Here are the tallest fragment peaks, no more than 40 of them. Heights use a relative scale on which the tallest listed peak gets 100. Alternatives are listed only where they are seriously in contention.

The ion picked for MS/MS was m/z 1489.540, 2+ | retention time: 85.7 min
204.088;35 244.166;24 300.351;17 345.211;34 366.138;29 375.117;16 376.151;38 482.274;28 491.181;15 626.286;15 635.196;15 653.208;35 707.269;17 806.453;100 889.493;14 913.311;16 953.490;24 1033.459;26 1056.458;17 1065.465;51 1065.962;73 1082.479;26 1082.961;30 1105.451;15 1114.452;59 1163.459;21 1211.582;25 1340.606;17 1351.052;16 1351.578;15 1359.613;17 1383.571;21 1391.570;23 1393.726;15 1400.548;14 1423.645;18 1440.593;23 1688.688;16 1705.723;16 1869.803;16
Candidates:
1) DGDSYDPYDFS(+79.97)DT(+79.97)EEEM(+15.99)PQVHTPK, probability 0.60
2) DGDSYDPY(+79.97)DFSDT(+79.97)EEEM(+15.99)PQVHTPK, probability 0.20
3) DGDSYDPY(+79.97)DFS(+79.97)DTEEEM(+15.99)PQVHTPK, probability 0.10
These differ only in where the modification sits.
Protein match: DNA replication licensing factor MCM3 (MCM3, P25205)
Protein positions: 701-724
Organism: Homo sapiens
Neutral mass: 2977.065 Da
Marked peaks (best match): 244.166 y2, 345.211 y3, 375.117 b4, 376.151 int YDP, 482.274 y4, 491.181 int DPYD, 635.196 b6-H2O, 653.208 b6, 806.453 y7, 889.493 y8-CH4SO, 913.311 b8, 953.490 y8, 1114.452 y18-H3PO4++, 1163.459 y18++, 1211.582 y10, 1340.606 y11, 1423.645 y12-H3PO4

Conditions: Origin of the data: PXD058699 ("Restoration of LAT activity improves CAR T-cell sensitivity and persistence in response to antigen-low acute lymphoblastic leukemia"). Taxonomy: Homo sapiens. The sample: strain: Jurkat (CD22BBz CAR clone) co-incubated with NALM6; material: cells; time: 15 min co-incubation; extract: phosphopeptides (TiO2 and Fe-NTA enrichment); fraction: high pH fraction 11. Protease used: trypsin. Tandem mass spectra were obtained on Q Exactive HF-X by means of HCD fragmentation.